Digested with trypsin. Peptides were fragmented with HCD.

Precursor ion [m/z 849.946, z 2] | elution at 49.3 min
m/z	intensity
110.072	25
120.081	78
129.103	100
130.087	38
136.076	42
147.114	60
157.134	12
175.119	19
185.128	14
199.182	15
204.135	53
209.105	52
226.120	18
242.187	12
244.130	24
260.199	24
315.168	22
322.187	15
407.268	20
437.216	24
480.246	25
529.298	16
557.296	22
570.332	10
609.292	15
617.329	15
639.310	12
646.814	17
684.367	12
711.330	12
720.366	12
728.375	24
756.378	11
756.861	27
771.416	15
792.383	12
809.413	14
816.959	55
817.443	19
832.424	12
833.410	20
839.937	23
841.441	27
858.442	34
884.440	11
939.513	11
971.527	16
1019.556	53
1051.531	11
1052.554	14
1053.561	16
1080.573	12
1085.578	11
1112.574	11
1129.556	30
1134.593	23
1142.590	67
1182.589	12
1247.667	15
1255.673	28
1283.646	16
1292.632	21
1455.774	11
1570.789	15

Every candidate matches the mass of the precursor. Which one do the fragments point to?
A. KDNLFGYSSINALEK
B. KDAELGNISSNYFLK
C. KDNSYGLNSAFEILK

Pick B, KDAELGNISSNYFLK. b and y ions matched: 5 for A, 19 for B and 6 for C.

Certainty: 99%
Annotated peaks:
129.103 y1-H2O
120.081 Imm-F
1142.590 y10
147.114 y1
136.076 Imm-Y
130.087 y1-NH3
858.442 y7
1129.556 b11
1255.673 y11
841.441 b8
260.199 y2
728.375 y13++
244.130 b2
315.168 b3
557.296 b5
1292.632 b12
407.268 y3
226.120 b2-H2O
646.814 b12++
529.298 a5
971.527 y8
771.416 y6
1570.789 y14
711.330 b7-NH3
242.187 y2-H2O
1085.578 y9
570.332 y4